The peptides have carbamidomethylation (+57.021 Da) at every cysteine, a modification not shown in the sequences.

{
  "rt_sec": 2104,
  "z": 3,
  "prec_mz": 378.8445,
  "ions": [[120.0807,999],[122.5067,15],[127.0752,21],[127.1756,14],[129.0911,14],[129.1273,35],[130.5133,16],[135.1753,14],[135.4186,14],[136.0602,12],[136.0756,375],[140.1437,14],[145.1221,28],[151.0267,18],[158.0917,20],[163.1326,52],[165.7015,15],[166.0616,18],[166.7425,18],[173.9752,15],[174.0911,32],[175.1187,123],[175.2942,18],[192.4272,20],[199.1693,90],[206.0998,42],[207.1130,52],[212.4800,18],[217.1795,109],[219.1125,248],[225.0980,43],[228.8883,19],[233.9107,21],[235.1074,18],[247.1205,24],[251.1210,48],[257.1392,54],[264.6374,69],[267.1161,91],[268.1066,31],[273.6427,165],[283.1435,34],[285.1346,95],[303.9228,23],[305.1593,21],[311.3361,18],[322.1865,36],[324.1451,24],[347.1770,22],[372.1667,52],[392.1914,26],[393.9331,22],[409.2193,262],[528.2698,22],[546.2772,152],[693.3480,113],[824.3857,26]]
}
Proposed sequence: FYMFHSFR (confidence 99%)
Formula: C56H71N13O11S
Precursor error: -0.0 ppm
Bonds covered: 6 of 7
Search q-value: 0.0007
Order taken from the database: F1-Y2
Interpreted peaks: imm. F at 120.0807 | imm. Y at 136.0756 | y1-NH3 at 158.0917 | y1 at 175.1187 | SF-CO internal at 207.1130 | HS internal at 225.0980 | SF internal at 235.1074 | FH-CO internal at 257.1392 | y4-H2O(2+) at 264.6374 | y4(2+) at 273.6427 | a2 at 283.1435 | FH internal at 285.1346 | y2-NH3 at 305.1593 | y2 at 322.1865 | y5(2+) at 347.1770 | FHS internal at 372.1667 | y3-NH3 at 392.1914 | y3 at 409.2193 | y4-H2O at 528.2698 | y4 at 546.2772 | y5 at 693.3480 | y6 at 824.3857

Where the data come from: The protein sample was treated with trypsin for digestion. Run on Orbitrap Fusion.